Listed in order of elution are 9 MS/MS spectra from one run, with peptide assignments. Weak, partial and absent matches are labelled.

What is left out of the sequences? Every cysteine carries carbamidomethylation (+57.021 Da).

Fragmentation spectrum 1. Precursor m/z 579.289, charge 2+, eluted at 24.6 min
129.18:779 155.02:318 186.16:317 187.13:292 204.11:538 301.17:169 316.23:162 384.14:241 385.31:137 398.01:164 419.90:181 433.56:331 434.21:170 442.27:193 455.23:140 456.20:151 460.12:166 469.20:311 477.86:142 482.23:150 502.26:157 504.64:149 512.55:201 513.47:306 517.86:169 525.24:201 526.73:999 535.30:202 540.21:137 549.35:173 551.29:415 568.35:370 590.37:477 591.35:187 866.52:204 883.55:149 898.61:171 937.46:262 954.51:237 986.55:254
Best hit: unassigned

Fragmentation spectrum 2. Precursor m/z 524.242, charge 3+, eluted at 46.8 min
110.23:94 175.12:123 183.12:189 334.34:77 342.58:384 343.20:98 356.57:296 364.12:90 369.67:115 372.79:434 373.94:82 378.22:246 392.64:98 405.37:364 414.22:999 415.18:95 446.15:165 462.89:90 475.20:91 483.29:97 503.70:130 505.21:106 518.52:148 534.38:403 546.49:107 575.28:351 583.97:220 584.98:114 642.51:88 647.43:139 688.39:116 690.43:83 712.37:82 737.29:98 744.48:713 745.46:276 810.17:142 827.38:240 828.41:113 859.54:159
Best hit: [Carbamyl]-MRDEHDPIEMVR - moderate, 80%
Fragment assignments: Imm-H at 110.23, b1 or y1 at 175.12, y6(2+) at 372.79, y3 at 405.37, b6(2+) at 414.22, b3 at 446.15, b7(2+) at 462.89, p-H2O(3+) at 518.52, y4 at 534.38, b4 at 575.28, b9(2+) at 583.97, y5 at 647.43, b5 at 712.37, y6 at 744.48, y6 isotope at 745.46, b6 at 827.38, b6 isotope at 828.41, y7 at 859.54

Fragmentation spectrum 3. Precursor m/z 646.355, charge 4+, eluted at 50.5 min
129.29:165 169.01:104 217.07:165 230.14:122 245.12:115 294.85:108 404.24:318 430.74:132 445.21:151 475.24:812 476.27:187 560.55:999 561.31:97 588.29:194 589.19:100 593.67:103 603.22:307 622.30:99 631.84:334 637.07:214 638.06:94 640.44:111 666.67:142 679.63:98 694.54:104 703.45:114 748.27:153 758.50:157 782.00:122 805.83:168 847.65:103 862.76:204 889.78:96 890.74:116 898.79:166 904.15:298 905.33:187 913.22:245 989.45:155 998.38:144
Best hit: LMVTKPIDGKPATAAN[Deamidated]GGTIGIAAASR - moderate, 65%
Fragment assignments: a2 at 217.07, b2 at 245.12, y6(2+) at 294.85, y4 at 404.24, b4 at 445.21, y5 at 475.24, y5 isotope at 476.27, y6 at 588.29, y6 isotope at 589.19, y15(2+) at 666.67, b14-H2O(2+) or b22(3+) at 703.45, b15(2+) at 748.27, y8 at 758.50, b18(2+) at 862.76, b19-H2O(2+) at 904.15, b19(2+) at 913.22, b21(2+) at 998.38

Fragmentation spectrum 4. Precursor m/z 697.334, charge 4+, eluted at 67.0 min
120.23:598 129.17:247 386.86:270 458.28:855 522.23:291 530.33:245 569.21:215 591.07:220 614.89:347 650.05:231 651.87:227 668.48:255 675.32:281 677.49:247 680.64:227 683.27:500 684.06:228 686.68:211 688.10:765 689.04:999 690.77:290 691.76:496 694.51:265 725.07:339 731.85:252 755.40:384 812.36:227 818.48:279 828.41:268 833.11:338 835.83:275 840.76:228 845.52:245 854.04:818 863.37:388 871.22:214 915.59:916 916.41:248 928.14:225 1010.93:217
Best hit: [Carbamyl]-DHKDERLDEALEETFPSSDPVSVK - very low, 30%
Fragment assignments: Imm-F at 120.23, y1-H2O at 129.17, y9(2+) at 458.28, b5 at 668.48, b11(2+) at 683.27, b13(2+) at 812.36, y8 at 818.48, b14-H2O(2+) at 854.04, b14(2+) at 863.37, y9 at 915.59, y9 isotope at 916.41

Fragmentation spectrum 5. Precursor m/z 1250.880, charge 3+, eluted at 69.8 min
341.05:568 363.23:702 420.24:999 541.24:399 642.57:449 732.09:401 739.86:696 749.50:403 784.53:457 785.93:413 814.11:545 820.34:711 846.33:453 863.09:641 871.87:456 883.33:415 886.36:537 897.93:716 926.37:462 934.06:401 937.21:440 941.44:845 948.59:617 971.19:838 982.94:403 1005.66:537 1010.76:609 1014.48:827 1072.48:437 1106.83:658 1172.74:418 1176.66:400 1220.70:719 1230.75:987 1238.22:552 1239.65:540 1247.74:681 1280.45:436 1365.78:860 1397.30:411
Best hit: ARACTDSGCTLSCDAGEVLASATCQTGGAATLDGDTK as its M+2 isotope - high, 90%
Source protein: Collagen triple helix repeat protein (Mchl_0838, B7L0N3)
Organism: Methylorubrum extorquens
Residues whose order the peaks leave open: A1-S12, C13-A15, G16-L19, A20-Q25, G28-A29, T31-D33, D35-K37
Fragment assignments: y3 at 363.23, y4 at 420.24, y7 at 749.50, b15(2+) at 814.11, y8 at 820.34, y18(2+) at 863.09, y10 at 948.59, y11 at 1005.66, y12 at 1106.83, b12 at 1280.45

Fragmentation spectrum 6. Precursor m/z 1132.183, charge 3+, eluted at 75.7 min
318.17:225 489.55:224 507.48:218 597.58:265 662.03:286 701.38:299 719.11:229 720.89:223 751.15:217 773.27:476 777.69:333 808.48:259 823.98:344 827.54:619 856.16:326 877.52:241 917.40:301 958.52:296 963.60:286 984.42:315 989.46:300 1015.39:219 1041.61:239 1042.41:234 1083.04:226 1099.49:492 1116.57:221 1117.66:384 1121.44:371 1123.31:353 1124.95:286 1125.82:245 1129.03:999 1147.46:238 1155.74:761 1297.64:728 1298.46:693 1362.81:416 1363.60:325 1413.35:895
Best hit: FTSAYTEGQVIDVCVAHGEGN[Deamidated]YFADSETIGR - low, 60% / FTSAYTEGQVIDVCVAHGEGNYFADSETIGR as its M+1 isotope - very low, 15%
Fragment assignments (top candidate): b3-H2O at 318.17, y18(3+) or y6 at 662.03, y15(2+) at 827.54, y20(2+) at 1099.49, y21-NH3(2+) or y21-H2O(2+) at 1147.46, y21(2+) at 1155.74, y25(2+) at 1362.81, y26(2+) at 1413.35

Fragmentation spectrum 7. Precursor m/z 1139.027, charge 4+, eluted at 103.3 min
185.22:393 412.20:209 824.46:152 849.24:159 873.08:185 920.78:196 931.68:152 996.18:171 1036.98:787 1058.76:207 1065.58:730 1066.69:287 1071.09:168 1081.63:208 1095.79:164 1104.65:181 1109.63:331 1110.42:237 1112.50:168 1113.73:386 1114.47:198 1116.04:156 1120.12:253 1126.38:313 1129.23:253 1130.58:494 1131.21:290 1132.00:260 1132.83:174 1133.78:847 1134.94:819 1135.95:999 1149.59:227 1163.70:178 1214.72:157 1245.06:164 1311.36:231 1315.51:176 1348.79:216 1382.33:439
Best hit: LAINPDNGEIVWGFQTTPHDGWDYDGVNEFVPFDMQKDGK as its M+1 isotope - low, 55%
Fragment assignments: b2 at 185.22, b4 at 412.20, y27(3+) at 1058.76, y9 at 1065.58, y9 isotope at 1066.69, y23(2+) or y35(3+) at 1348.79

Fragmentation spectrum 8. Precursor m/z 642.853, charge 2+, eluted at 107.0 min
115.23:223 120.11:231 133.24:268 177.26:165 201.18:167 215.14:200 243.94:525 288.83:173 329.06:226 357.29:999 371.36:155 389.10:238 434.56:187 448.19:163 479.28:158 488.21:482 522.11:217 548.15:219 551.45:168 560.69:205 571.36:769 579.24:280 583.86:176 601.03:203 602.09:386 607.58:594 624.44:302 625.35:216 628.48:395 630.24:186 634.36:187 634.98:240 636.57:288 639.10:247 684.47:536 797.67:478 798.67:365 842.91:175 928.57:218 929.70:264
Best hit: [Carbamyl]-AELMLLPIEGR - high, 85%
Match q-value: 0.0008
Source protein: Fructose-1,6-bisphosphatase (glpX, A0A1S1NZH6)
Organism: Methylorubrum extorquens
Residues whose order the peaks leave open: P7-R11
Fragment assignments: b1 at 115.23, y2-NH3 at 215.14, b2 at 243.94, a3 at 329.06, b3 at 357.29, b4 at 488.21, y5 at 571.36, y6 at 684.47, y7 at 797.67, y8 at 928.57

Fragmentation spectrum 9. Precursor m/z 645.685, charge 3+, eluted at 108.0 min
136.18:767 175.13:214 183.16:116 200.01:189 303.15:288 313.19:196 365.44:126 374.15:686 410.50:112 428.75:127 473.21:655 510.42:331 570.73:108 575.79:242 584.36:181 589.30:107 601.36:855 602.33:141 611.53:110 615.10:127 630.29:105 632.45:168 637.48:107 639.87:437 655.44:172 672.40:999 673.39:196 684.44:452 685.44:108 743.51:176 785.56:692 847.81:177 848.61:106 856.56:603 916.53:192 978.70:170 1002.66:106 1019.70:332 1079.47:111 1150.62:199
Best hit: not identified

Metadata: The sample material stems from Methylorubrum extorquens PA1. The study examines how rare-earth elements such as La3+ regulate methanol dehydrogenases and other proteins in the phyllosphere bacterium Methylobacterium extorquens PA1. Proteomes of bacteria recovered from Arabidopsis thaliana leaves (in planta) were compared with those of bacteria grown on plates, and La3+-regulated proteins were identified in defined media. Conditions of this sample: strain: PA1; material: bacterial cells; setting: in planta (Arabidopsis thaliana phyllosphere). The proteins were cleaved with trypsin. Precursors were fragmented using HCD; instrument: Orbitrap Fusion. The fragment scans are low resolution (about ±0.5 m/z).